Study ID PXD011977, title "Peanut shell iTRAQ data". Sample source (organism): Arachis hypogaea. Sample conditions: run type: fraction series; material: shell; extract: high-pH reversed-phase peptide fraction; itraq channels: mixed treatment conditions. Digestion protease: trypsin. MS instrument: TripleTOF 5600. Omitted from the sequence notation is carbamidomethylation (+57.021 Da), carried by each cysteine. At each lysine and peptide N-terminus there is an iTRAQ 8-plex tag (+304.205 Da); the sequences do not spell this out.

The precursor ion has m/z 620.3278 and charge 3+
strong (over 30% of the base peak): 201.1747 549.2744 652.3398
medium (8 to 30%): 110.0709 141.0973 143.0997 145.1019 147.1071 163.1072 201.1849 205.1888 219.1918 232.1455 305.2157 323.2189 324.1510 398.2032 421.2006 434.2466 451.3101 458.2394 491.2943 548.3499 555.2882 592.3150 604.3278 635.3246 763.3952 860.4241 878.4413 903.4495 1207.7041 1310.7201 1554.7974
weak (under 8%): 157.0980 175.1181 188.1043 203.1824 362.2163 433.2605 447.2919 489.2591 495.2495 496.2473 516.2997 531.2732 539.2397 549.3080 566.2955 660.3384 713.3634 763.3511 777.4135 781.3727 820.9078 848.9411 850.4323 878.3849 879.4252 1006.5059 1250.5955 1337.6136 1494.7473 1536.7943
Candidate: EDKPEPPPEGR, probability 99%
Modified residues: only the fixed ones | Chemical formula: C67[13C]14H131N21[15N]2O26 | Theoretical neutral mass: 1858.0046 Da | Precursor error: -23.1 ppm | Intensity explained: 46% | Order not fixed by the main ion series: P8-E9
Identified fragments: 175.1181 y1+; 232.1455 y2+; 305.2157 whole tag; 324.1510 PEP internal; 421.2006 PEPP internal; 434.2466 b1+; 458.2394 y4+; 491.2943 b3++; 531.2732 b2-H2O+; 549.2744 b2+; 555.2882 y5+; 604.3278 b5++; 635.3246 y6-NH3+; 652.3398 y6+; 713.3634 y10++; 763.3952 y7-H2O+; 781.3727 y7+; 860.4241 y8-H2O+; 878.4413 y8+; 1207.7041 b5+; 1310.7201 y9+